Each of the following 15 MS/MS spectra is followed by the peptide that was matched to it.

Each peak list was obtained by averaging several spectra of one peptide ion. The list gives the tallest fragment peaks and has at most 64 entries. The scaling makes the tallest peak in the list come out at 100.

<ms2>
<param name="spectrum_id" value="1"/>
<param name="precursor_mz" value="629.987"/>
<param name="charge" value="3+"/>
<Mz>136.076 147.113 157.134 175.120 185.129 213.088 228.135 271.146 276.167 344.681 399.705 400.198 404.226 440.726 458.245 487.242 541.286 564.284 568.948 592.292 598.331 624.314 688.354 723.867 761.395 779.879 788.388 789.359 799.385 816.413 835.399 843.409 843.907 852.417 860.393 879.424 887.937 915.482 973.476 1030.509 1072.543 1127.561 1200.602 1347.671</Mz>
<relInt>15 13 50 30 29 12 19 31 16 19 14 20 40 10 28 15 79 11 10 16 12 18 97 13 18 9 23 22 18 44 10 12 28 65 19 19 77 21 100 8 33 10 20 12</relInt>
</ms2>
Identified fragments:
mz,ion
175.120,y1 +R
276.167,y2 +T
404.226,y3 +Q
541.286,y4 +H
271.146,y4++
688.354,y5 +F
344.681,y5++
816.413,y6 +Q
915.482,y7 +V
458.245,y7++
1030.509,y8 +D
1127.561,y9 +P
564.284,y9++
723.867,y11++ +RY
788.388,y12++ +E
852.417,y13++ +Q
887.937,y14++ +A
185.129,b2 +LA
598.331,b5 +QER
761.395,b6 +Y
973.476,b8 +PD
487.242,b8++
1072.543,b9 +V
1200.602,b10 +Q
1347.671,b11 +F
799.385,y6-NH3
399.705,y6-H2O++
400.198,y6-NH3++
779.879,y12-NH3++
843.409,y13-H2O++
843.907,y13-NH3++
879.424,y14-NH3++
592.292,b10-NH3++
157.134,a2
624.314,p-NH3+++
213.088,internal-PD
228.135,internal-VQ
136.076,Y immonium
Sequences that fit:
1) LAQERYPDVQFHQTR, secure
Modified residues: none; Monoisotopic mass: 1886.9387 Da; Protein: Peptide chain release factor RF3 (prfC, P0A7I4)

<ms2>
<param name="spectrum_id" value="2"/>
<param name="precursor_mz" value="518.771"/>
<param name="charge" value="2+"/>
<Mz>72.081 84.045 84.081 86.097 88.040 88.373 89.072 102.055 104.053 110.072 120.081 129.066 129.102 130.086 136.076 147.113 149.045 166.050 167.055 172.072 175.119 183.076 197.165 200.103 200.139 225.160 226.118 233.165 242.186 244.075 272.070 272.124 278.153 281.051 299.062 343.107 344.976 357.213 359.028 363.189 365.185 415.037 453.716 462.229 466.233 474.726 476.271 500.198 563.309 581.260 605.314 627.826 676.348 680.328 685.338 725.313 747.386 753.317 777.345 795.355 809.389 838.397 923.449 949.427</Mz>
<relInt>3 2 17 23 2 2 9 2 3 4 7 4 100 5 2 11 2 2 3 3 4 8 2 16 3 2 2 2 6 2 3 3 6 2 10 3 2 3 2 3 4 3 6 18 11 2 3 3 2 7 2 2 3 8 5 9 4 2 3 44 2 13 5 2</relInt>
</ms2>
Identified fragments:
mz,ion
147.113,y1 +K
278.153,y2 +M
365.185,y3 +S
466.233,y4 +T
581.260,y5 +D
680.328,y6 +V
795.355,y7 +D
923.449,y8 +K
462.229,y8++
242.186,b2 +LK
357.213,b3 +D
129.102,y1-H2O
130.086,y1-NH3
777.345,y7-H2O
453.716,y8-NH3++
225.160,b2-NH3
72.081,V immonium
84.081,K-NH3 immonium
86.097,L/I immonium
88.040,D immonium
104.053,M immonium
Sequences that fit:
1) LKDVDTSMK, secure
Modified residues: none; Monoisotopic mass: 1035.5270 Da; Protein: UDP-N-acetylglucosamine 1-carboxyvinyltransferase (murA, P0A749)

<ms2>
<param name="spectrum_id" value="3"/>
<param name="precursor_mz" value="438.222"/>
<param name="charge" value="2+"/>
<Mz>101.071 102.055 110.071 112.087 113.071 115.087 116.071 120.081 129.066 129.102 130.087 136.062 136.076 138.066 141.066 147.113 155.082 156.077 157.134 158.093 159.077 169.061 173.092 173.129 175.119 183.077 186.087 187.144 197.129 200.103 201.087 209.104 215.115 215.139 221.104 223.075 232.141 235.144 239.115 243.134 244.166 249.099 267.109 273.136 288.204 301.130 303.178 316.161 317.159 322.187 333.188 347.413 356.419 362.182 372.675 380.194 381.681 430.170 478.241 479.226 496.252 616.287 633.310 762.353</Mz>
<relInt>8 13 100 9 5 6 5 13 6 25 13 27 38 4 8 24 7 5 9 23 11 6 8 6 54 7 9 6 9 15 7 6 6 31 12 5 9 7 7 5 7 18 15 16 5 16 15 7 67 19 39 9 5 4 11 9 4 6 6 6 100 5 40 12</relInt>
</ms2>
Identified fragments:
mz,ion
175.119,y1 +R
232.141,y2 +G
333.188,y3 +T
496.252,y4 +Y
633.310,y5 +H
317.159,y5++
762.353,y6 +E
381.681,y6++
243.134,b2 +LE
380.194,b3 +H
158.093,y1-NH3
215.115,y2-NH3
316.161,y3-NH3
478.241,y4-H2O
479.226,y4-NH3
616.287,y5-NH3
372.675,y6-H2O++
362.182,b3-H2O
215.139,a2
141.066,internal-TG-H2O
159.077,internal-TG
239.115,internal-EH-CO
249.099,internal-EH-H2O
267.109,internal-EH
273.136,internal-HY-CO
301.130,internal-HY
430.170,internal-EHY
102.055,E immonium
110.071,H immonium
112.087,R-NH3 immonium
136.076,Y immonium
Sequences that fit:
1) LEHYTGR, secure
Modified residues: none; Monoisotopic mass: 874.4297 Da; Protein: Ribonuclease G (rng, P0A9J0)

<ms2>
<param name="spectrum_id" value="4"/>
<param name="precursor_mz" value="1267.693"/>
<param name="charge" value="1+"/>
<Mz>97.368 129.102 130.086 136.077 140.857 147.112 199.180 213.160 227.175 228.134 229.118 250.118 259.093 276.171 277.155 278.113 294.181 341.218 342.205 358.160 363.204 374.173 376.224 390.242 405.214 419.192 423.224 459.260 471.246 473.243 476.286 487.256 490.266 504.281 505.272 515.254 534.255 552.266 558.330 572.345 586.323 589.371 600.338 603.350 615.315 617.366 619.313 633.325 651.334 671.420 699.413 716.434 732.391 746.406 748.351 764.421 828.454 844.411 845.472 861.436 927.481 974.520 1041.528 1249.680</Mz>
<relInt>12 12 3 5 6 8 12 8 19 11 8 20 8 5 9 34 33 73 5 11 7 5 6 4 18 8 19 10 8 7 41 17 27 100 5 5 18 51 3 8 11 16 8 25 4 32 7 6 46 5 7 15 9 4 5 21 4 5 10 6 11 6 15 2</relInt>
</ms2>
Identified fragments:
mz,ion
147.112,y1 +K
294.181,y2 +F
423.224,y3 +E
552.266,y4 +E
651.334,y5 +V
764.421,y6 +L
927.481,y7 +Y
1041.528,y8 +N
227.175,b2 +LI
341.218,b3 +N
504.281,b4 +Y
617.366,b5 +L
716.434,b6 +V
845.472,b7 +E
974.520,b8 +E
129.102,y1-H2O
276.171,y2-H2O
405.214,y3-H2O
534.255,y4-H2O
633.325,y5-H2O
746.406,y6-H2O
600.338,b5-NH3
699.413,b6-NH3
828.454,b7-NH3
199.180,a2
476.286,a4
589.371,a5
1249.680,p-H2O
213.160,internal-LV
228.134,internal-IN
229.118,internal-VE
250.118,internal-NY-CO
259.093,internal-EE
277.155,internal-YL
278.113,internal-NY
342.205,internal-LVE
358.160,internal-VEE
376.224,internal-YLV
471.246,internal-LVEE
490.266,internal-NYLV
505.272,internal-YLVE
136.077,Y immonium
Sequences that fit:
1) LINYLVEEFK, secure
Modified residues: none; Monoisotopic mass: 1266.6860 Da; Protein: Chaperone protein DnaK (dnaK, P0A6Y8)

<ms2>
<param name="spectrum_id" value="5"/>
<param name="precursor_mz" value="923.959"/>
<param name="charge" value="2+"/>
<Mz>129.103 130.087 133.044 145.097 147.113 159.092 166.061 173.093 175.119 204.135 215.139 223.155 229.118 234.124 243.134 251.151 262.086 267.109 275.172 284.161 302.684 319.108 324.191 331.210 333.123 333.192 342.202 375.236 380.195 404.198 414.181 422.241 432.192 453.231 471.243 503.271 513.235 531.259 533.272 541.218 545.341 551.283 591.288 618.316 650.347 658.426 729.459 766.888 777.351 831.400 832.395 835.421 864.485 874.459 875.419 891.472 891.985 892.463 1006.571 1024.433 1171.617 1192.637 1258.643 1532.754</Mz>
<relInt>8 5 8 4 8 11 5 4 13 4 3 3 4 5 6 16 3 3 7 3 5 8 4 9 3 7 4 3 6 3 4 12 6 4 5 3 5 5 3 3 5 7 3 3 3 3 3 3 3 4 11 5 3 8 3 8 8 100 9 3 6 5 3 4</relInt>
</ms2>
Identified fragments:
mz,ion
175.119,y1 +R
375.236,y3 +TV
545.341,y5 +GI
658.426,y6 +L
729.459,y7 +A
1006.571,y9 +YN
1192.637,y11 +AD
251.151,b2 +LH
380.195,b3 +E
1532.754,y14-CH4SO
591.288,b5-CH4SO
777.351,b7-CH4SO
223.155,a2
Sequences that fit:
1) LHEQM(+15.99)ADYNALGITVR, secure
Modified residues: oxidation on M5; Monoisotopic mass: 1845.9043 Da; Protein: Thiol:disulfide interchange protein DsbC (dsbC, P0AEG6)

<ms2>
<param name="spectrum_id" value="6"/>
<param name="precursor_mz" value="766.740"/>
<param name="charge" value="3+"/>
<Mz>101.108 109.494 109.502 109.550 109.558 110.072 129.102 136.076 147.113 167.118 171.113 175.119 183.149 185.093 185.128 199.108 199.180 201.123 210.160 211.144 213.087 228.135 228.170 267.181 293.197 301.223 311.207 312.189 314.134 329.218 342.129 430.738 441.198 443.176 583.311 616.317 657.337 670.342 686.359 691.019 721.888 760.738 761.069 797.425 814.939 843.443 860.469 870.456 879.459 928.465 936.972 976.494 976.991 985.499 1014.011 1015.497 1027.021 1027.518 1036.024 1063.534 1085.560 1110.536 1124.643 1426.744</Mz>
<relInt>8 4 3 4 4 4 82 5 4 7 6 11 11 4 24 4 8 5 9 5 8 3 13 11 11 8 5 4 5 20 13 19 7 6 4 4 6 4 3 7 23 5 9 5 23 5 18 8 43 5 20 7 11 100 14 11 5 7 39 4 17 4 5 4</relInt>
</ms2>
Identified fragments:
mz,ion
175.119,y1 +R
860.469,y7
430.738,y7++
721.888,y13++
814.939,y15++ +VS
879.459,y16++ +E
936.972,y17++ +D
985.499,y18++ +P
657.337,y18+++
1036.024,y19++ +T
691.019,y19+++
1085.560,y20++ +V
228.170,b2 +KV
329.218,b3 +T
670.342,b6 +PDE
616.317,y5-NH3
843.443,y7-NH3
1015.497,y9-NH3
870.456,y16-H2O++
928.465,y17-NH3++
976.494,y18-H2O++
976.991,y18-NH3++
1027.021,y19-H2O++
1027.518,y19-NH3++
210.160,b2-H2O
211.144,b2-NH3
311.207,b3-H2O
312.189,b3-NH3
101.108,a1
301.223,a3
760.738,p-H2O+++
761.069,p-NH3+++
171.113,internal-LG
185.093,internal-SP
199.108,internal-TP
201.123,internal-VT
213.087,internal-PD
228.135,internal-NL
314.134,internal-TPD
342.129,internal-PDE
441.198,internal-PDEV
443.176,internal-TPDE
583.311,internal-PVTLGD
Sequences that fit:
1) KVTPDEVSPVTLGDNLTSNRR, probable
Modified residues: none; Monoisotopic mass: 2297.1975 Da; Protein: 4-deoxy-L-threo-5-hexosulose-uronate ketol-isomerase (kduI, Q46938)

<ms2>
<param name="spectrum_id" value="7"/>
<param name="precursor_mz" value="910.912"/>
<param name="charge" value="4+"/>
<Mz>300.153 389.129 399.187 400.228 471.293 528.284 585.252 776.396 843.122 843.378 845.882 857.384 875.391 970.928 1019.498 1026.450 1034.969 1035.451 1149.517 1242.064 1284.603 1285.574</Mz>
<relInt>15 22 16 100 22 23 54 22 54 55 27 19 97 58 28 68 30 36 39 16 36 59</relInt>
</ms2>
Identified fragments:
mz,ion
400.228,y3 +PQR
528.284,y4 +Q
776.396,y6 +FT
1019.498,y8 +DQ
1284.603,y10 +HQ
845.882,y13++ +YDQ
970.928,y15++ +SY
1034.969,y16++ +Q
1242.064,y20++
1285.574,y21++ +S
857.384,y21+++
300.153,b3 +LDA
875.391,b8
1026.450,y16-NH3++
389.129,internal-SDAD
399.187,internal-PVSD
585.252,internal-PVSDAD
Sequences that fit:
1) LDAATM(+15.99)QQPVSDADIQSYYDQHQDQFTQPQR, probable
Modified residues: oxidation on M6; Monoisotopic mass: 3639.6172 Da; Protein: Periplasmic chaperone PpiD (ppiD, P0ADY1)

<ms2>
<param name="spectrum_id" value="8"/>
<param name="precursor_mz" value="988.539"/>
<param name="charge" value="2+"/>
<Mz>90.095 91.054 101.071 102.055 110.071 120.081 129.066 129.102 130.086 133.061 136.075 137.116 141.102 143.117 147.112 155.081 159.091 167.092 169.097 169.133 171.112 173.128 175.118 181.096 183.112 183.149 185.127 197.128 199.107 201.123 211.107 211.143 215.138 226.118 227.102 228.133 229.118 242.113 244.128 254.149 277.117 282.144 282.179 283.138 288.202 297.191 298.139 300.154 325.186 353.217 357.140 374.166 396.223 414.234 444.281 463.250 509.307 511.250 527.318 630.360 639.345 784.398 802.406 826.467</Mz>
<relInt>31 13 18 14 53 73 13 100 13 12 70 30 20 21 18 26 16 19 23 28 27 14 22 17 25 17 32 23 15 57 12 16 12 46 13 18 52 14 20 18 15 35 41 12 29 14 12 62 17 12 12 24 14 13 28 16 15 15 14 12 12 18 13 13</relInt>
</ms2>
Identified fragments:
mz,ion
147.112,y1 +K
463.250,y4 +TNT
171.112,b2 +LG
414.234,b4 +DK
527.318,b5 +I
129.102,y1-H2O
130.086,y1-NH3
396.223,b4-H2O
509.307,b5-H2O
143.117,a2
101.071,Q immonium
120.081,F immonium
Sequences that fit:
1) LGDKIQLVGDDLFVTNTK, probable
Modified residues: none; Monoisotopic mass: 1975.0626 Da; Protein: Enolase (eno, P0A6P9)

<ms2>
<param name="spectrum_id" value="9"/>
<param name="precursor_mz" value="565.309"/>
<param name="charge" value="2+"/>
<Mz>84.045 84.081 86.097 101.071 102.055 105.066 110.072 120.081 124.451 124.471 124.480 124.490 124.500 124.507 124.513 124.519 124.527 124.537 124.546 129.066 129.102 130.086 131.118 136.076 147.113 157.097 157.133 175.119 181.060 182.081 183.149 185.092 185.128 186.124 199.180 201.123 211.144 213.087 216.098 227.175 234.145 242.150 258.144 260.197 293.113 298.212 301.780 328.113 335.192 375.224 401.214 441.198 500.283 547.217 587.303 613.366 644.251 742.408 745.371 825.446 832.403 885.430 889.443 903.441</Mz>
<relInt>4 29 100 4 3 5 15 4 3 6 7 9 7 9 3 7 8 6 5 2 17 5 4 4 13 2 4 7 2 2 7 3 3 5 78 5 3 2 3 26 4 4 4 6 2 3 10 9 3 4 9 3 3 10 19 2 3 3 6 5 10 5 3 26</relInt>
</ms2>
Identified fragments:
mz,ion
147.113,y1 +K
260.197,y2 +L
375.224,y3 +D
587.303,y5 +PD
745.371,y7 +GT
832.403,y8 +S
903.441,y9 +A
227.175,b2 +LI
298.212,b3 +A
129.102,y1-H2O
130.086,y1-NH3
885.430,y9-H2O
199.180,a2
157.133,internal-IA-CO
185.092,internal-PD-CO
185.128,internal-IA
213.087,internal-PD
216.098,internal-ASG
328.113,internal-PDD
441.198,internal-PDDL
84.081,K-NH3 immonium
86.097,L/I immonium
Sequences that fit:
1) LIASGTPDDLK, secure
Modified residues: none; Monoisotopic mass: 1128.6027 Da; Protein: Probable multidrug ABC transporter ATP-binding protein YbhF (ybhF, P0A9U1)

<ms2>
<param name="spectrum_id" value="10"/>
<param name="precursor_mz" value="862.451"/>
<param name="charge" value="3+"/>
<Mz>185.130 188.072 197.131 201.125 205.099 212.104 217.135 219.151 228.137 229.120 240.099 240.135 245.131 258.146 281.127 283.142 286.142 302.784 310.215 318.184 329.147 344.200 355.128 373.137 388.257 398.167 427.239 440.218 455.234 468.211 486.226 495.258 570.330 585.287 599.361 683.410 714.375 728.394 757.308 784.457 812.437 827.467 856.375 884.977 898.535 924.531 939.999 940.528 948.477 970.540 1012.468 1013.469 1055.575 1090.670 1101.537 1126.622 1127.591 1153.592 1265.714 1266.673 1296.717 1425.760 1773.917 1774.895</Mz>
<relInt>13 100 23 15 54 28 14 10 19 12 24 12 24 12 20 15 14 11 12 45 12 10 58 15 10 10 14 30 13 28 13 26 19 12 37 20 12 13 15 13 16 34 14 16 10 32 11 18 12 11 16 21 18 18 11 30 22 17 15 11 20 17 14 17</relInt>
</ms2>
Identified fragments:
mz,ion
205.099,y1 +W
318.184,y2 +L
812.437,y7
1153.592,y10 +DLL
229.120,b4++
570.330,b5 +I
683.410,b6 +L
784.457,b7 +T
970.540,b8 +W
1773.917,b15
240.135,b2-NH3
440.218,b4-NH3
310.215,internal-PVL
329.147,internal-QEA
495.258,internal-PNSPV
1774.895,b15 isotope
Sequences that fit:
1) KQEAILTWGNYQDLLPNSPVLW, probable
Modified residues: none; Monoisotopic mass: 2584.3326 Da; Protein: Trehalose-6-phosphate hydrolase (treC, P28904)

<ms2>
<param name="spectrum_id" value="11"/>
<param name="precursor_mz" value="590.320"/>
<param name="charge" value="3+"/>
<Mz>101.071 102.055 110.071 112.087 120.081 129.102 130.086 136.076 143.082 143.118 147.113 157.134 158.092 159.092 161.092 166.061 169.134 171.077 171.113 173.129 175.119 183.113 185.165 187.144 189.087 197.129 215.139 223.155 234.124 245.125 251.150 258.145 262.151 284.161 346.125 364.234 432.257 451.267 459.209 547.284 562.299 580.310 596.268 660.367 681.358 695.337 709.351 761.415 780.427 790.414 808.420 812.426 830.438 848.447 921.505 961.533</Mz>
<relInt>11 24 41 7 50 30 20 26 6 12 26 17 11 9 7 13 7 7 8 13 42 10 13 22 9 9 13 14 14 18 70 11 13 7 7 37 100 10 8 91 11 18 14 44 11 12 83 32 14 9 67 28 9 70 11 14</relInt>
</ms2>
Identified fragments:
mz,ion
175.119,y1 +R
262.151,y2 +S
432.257,y4 +GI
547.284,y5 +D
660.367,y6 +L
761.415,y7 +T
848.447,y8 +S
961.533,y9 +L
251.150,b2 +LH
364.234,b3 +L
451.267,b4 +S
580.310,b5 +E
709.351,b6 +E
808.420,b7 +V
921.505,b8 +L
158.092,y1-NH3
245.125,y2-NH3
830.438,y8-H2O
562.299,b5-H2O
790.414,b7-H2O
223.155,a2
681.358,a6
780.427,a7
143.118,internal-GI-CO
161.092,internal-ST-CO
171.077,internal-ST-H2O
171.113,internal-GI
187.144,internal-TL-CO
189.087,internal-ST
197.129,internal-TL-H2O
215.139,internal-TL
258.145,internal-GIS
346.125,internal-SEE
459.209,internal-LSEE
102.055,E immonium
110.071,H immonium
112.087,R-NH3 immonium
Sequences that fit:
1) LHLSEEVLSTLDGISR, secure
Modified residues: none; Monoisotopic mass: 1767.9367 Da; Protein: Pyridoxine 4-dehydrogenase (pdxI, P25906)

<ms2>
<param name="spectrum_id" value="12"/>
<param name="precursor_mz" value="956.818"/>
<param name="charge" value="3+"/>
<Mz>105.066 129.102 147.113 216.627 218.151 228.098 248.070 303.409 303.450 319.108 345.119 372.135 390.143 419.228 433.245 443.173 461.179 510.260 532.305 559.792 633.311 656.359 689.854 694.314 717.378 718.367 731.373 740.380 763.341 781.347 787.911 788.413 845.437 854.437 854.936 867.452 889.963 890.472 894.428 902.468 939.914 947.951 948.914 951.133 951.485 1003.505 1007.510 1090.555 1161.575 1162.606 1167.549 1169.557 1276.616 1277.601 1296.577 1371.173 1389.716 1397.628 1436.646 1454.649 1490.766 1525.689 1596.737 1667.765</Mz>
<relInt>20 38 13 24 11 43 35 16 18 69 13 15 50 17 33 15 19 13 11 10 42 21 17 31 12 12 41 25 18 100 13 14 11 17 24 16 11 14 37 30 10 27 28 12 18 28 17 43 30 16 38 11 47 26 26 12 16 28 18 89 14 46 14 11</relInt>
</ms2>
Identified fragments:
mz,ion
147.113,y1 +K
218.151,y2 +A
433.245,y4 +SQ
532.305,y5 +V
717.378,y7 +NA
845.437,y8 +Q
902.468,y9 +G
1003.505,y10 +T
1090.555,y11 +S
1161.575,y12 +A
1276.616,y13 +D
1389.716,y14 +I
1490.766,y15 +T
656.359,b6
890.472,b8 +PH
510.260,b9++ +E
559.792,b10++ +V
633.311,b11++ +M(+15.99)
689.854,b12++ +L
740.380,b13++ +T
854.437,b15++ +ID
889.963,b16++ +A
129.102,y1-H2O
867.452,y17-NH3++
731.373,b13-H2O++
787.911,b14-H2O++
788.413,b14-NH3++
951.133,p-NH3+++
854.936,b15++ isotope
1277.601,y13 isotope
Sequences that fit:
1) KLDVEAPHEVM(+15.99)LTIDASTGQNAVSQAK, secure
Modified residues: oxidation on M11; Monoisotopic mass: 2867.4335 Da; Protein: Signal recognition particle receptor FtsY (ftsY, P10121)

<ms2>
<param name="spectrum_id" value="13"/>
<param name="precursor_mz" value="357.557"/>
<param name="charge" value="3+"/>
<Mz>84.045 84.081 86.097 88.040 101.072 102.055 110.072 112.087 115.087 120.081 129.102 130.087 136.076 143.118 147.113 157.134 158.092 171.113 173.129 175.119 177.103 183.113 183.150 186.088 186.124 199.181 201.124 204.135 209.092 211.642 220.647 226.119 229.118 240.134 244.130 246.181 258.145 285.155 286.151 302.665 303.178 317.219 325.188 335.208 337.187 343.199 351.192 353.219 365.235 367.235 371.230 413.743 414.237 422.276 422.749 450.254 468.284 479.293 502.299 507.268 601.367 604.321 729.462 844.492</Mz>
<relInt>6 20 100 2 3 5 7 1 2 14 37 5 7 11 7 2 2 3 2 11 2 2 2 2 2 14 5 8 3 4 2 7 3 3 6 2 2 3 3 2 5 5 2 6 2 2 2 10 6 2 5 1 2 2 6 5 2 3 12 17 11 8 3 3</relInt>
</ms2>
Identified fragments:
mz,ion
147.113,y1 +K
204.135,y2 +G
317.219,y3 +L
502.299,y5 +GQ
601.367,y6 +V
729.462,y7 +K
365.235,y7++
844.492,y8 +D
422.749,y8++
479.293,y9++ +I
129.102,y1-H2O
130.087,y1-NH3
186.124,y2-H2O
413.743,y8-H2O++
414.237,y8-NH3++
199.181,a2
143.118,internal-LG-CO
158.092,internal-GQ-CO
171.113,internal-LG
186.088,internal-GQ
201.124,internal-ID-CO
229.118,internal-ID
244.130,internal-DK
285.155,internal-VGQ
343.199,internal-DKV
84.045,Q-NH3 immonium
84.081,K-NH3 immonium
86.097,L/I immonium
88.040,D immonium
101.072,Q immonium
Sequences that fit:
1) LIDKVGQLGK, secure
Modified residues: none; Monoisotopic mass: 1069.6495 Da; Protein: Argininosuccinate lyase (argH, P11447)

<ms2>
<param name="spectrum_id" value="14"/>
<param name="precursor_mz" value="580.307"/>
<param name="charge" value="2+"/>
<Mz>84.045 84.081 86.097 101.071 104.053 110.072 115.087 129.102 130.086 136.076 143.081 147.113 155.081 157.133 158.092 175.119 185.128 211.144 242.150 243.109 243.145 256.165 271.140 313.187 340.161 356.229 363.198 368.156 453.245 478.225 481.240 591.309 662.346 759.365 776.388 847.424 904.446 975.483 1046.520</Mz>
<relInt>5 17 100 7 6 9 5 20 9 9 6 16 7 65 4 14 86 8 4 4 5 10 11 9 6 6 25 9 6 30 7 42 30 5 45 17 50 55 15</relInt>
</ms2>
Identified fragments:
mz,ion
175.119,y1 +R
363.198,y3 +TS
478.225,y4 +D
591.309,y5 +L
662.346,y6 +A
776.388,y7 +N
847.424,y8 +A
904.446,y9 +G
975.483,y10 +A
1046.520,y11 +A
185.128,b2 +LA
256.165,b3 +A
313.187,b4 +G
158.092,y1-NH3
759.365,y7-NH3
481.240,b6-NH3
157.133,a2
115.087,internal-AA-CO
143.081,internal-AA
243.109,internal-GAN
271.140,internal-AAGA
86.097,L/I immonium
Sequences that fit:
1) LAAGANALDTSR, secure
Modified residues: none; Monoisotopic mass: 1158.5993 Da; Protein: Multidrug resistance protein MdtF (mdtF, P37637)

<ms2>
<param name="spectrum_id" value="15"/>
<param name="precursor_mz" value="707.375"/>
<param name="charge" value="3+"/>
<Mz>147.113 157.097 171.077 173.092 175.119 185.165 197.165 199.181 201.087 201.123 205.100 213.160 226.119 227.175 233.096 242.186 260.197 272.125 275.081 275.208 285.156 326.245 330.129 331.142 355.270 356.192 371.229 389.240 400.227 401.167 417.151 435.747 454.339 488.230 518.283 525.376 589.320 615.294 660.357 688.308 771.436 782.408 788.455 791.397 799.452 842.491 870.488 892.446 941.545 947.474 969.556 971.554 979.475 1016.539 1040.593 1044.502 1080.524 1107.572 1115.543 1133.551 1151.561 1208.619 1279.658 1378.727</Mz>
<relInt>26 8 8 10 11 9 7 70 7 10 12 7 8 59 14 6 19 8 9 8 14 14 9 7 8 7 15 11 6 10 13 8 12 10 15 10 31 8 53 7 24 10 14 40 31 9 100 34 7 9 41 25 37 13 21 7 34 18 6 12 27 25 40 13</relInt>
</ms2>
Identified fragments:
mz,ion
147.113,y1 +K
260.197,y2 +I
389.240,y3 +E
518.283,y4 +E
589.320,y5 +A
660.357,y6 +A
791.397,y7 +M
892.446,y8 +T
979.475,y9 +S
1080.524,y10 +T
1151.561,y11 +A
242.186,b2 +KI
355.270,b3 +I
454.339,b4 +V
525.376,b5 +A
799.452,b8 +C(+57.02)GG
400.227,b8++
870.488,b9 +A
435.747,b9++
969.556,b10 +V
1040.593,b11 +A
371.229,y3-H2O
1133.551,y11-H2O
842.491,a9
173.092,internal-AT
185.165,internal-IV-CO
199.181,internal-II-CO
201.087,internal-AE
205.100,internal-TM-CO
213.160,internal-IV
227.175,internal-II
233.096,internal-TM
272.125,internal-AAE
275.081,internal-C(+57.02)GG
285.156,internal-GGAV
326.245,internal-IIV
330.129,internal-AEE
331.142,internal-VAC(+57.02)
401.167,internal-AAEE
Sequences that fit:
1) KIIVAC(+57.02)GGAVATSTMAAEEIK, secure
Modified residues: carbamidomethylation on C6; Monoisotopic mass: 2119.1017 Da; Protein: PTS system galactitol-specific EIIB component (gatB, P37188)

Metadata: The sample under study is from Escherichia coli. The spectra were recorded with HCD fragmentation.